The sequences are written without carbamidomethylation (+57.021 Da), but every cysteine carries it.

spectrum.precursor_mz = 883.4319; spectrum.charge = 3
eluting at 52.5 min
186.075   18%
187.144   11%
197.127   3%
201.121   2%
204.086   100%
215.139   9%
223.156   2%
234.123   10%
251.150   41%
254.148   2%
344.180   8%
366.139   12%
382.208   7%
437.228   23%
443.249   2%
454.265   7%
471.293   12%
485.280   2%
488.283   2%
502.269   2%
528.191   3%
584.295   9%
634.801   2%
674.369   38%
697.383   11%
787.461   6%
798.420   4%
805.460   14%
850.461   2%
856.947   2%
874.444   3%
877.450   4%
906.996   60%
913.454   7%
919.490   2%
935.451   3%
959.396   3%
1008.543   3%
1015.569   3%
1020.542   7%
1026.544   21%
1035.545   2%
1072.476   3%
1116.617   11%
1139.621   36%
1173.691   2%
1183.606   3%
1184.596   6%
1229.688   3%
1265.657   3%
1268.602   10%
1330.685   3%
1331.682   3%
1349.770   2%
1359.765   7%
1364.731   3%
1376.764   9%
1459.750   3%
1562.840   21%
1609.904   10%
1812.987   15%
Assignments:
| m/z | ion |
|---|---|
| 204.09 | ox HexNAc |
| 907.00 | Y1++ |
| 251.15 | b2 |
| 1139.62 | b9 |
| 437.23 | b3 |
| 1026.54 | b8 |
| 186.08 | ox HexNAc-H2O |
| 1812.99 | Y1 |
| 805.46 | Y0++ |
| 366.14 | ox HexHexNAc |
| 471.29 | y4 |
| 187.14 | internal-LT-CO |
| 697.38 | b5 |
| 1609.90 | Y0 |
| 584.30 | b4 |
| 215.14 | internal-LT |
| 913.45 | b7 |
| 454.27 | y4-NH3 |
| 1359.77 | y11 |
| 798.42 | b6 |
| 197.13 | internal-LT-H2O |
| 1008.54 | b8-H2O |
| 528.19 | ox Hex2HexNAc |
| 1173.69 | y10 |
| 1349.77 | b11 |
| 443.25 | internal-LTDI |
| 223.16 | a2 |
Match: IHWFLTDIIPINK carrying about 1038 Da of N-glycan of unsettled composition, 0.90

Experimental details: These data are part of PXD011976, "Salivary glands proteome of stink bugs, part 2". Species: Nezara viridula. Experimental condition: material: salivary glands; sex and stage: mature female; extract: soluble protein extract, trypsin digest. Digestion: trypsin. What were the spectra measured on? Q Exactive Plus.